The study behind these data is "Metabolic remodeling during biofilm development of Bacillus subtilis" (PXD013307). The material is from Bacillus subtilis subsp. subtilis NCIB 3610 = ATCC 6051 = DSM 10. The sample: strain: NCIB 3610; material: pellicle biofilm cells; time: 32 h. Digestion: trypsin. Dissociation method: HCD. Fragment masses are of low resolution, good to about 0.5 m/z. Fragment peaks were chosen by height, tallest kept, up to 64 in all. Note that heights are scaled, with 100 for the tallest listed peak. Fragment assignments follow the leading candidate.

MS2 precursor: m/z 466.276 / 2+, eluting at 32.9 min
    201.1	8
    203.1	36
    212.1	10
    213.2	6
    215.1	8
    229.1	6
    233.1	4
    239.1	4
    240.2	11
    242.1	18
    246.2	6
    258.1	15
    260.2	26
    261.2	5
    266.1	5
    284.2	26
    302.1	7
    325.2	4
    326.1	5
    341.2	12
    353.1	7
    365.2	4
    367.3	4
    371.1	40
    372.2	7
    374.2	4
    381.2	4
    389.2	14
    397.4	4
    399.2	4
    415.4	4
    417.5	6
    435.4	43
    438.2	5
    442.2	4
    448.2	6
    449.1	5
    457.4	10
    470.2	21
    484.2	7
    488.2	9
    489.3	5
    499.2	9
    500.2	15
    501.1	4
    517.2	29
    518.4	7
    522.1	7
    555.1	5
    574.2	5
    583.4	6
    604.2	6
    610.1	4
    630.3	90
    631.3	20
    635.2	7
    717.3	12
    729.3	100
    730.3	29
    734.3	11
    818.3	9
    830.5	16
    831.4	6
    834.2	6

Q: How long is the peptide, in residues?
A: 8 residues.

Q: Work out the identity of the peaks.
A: y2+ (260.2), y3+ (389.2), y4+ (517.2), y5+ (630.3), y6+ (729.3), y6++ (365.2), y7+ (830.5), b2+ (203.1), b3+ (302.1), y2-H2O+ (242.1), y3-H2O+ (371.1), y4-H2O+ (499.2), y4-NH3+ (500.2), b3-H2O+ (284.2), precursor-H2O++ (457.4), y4-NH3+ 13C (501.1), y4+ 13C (518.4), y5+ 13C (631.3), y6+ 13C (730.3), y7+ 13C (831.4)

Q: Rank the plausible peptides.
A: TTVLQEIK
Confidence: very high
Competing matches: none close

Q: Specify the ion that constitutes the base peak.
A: Assignment for m/z 729.3: y6+, i.e. the last 6 residues (VLQEIK), charge 1+.

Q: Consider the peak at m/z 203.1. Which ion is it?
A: The annotation at m/z 203.1 is b2+, which stands for the first 2 residues (TT), charge 1+.